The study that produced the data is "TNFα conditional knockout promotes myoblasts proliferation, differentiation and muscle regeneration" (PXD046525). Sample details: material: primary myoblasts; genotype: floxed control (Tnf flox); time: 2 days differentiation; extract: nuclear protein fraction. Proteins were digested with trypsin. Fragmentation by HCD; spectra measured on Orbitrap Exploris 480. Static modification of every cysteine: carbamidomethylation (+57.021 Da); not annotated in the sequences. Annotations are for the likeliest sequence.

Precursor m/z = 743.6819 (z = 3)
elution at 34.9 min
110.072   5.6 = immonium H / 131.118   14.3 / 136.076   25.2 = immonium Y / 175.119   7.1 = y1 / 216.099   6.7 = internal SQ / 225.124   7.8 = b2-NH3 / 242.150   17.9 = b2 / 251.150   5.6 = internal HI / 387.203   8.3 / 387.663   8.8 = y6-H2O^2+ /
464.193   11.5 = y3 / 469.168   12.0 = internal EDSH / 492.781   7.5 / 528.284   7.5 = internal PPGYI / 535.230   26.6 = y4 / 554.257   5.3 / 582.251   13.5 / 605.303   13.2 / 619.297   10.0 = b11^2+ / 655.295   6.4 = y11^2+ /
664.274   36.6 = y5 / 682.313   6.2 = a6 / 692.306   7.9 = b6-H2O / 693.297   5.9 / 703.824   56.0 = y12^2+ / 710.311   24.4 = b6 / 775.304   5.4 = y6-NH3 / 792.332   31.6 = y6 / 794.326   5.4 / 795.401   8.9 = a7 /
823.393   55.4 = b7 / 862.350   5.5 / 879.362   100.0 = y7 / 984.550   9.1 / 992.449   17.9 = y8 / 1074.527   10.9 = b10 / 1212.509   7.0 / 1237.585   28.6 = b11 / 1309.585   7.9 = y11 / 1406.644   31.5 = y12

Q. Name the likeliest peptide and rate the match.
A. LQEDSHIPPGYISQEACER
How sure: 99%

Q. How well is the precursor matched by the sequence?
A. Theoretical m/z = 743.6795, thus error = +3.2 ppm.